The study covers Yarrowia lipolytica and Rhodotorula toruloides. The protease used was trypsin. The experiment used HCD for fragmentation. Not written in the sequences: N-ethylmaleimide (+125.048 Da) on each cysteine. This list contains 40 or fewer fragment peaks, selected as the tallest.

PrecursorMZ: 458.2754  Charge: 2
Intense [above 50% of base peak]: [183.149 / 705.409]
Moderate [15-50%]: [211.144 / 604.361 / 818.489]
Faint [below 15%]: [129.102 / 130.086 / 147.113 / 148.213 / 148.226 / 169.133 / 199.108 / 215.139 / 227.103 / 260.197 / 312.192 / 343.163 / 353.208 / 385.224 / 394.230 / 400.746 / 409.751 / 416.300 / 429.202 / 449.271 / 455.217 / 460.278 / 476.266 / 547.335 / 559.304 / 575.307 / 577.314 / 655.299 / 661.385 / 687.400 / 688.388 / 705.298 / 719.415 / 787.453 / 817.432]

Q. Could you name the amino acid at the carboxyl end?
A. It is lysine (K).

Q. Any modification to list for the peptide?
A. None.

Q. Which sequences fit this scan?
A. PITGMLRK - very high, 99%

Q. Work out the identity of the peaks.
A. y1 at 147.113, y3 at 416.300, y4 at 547.335, y5 at 604.361, y6 at 705.409, y6 2+ at 353.208, y7 at 818.489, y7 2+ at 409.751, b2 at 211.144, b3 at 312.192, b7 2+ at 385.224, y1-H2O at 129.102, y1-NH3 at 130.086, y6-H2O at 687.400, y6-NH3 at 688.388, y7-H2O 2+ at 400.746, a2 at 183.149, prec-H2O 2+ at 449.271, internal IT at 215.139

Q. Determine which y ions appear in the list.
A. y1, y3, y4, y5, y6 and y7.

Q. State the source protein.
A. Uncharacterized protein (AAT19DRAFT_11528, A0A2S9ZX11, Rhodotorula toruloides), residues 5 to 12; the same sequence is also encoded elsewhere (other genes: 4).

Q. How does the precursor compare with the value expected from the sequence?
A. The calculated m/z equals 458.2759; accordingly, the error equals -1.0 ppm.

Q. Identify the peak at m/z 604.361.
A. At m/z 604.361 the ion is y5, which denotes the last 5 residues (GMLRK), charge 1+.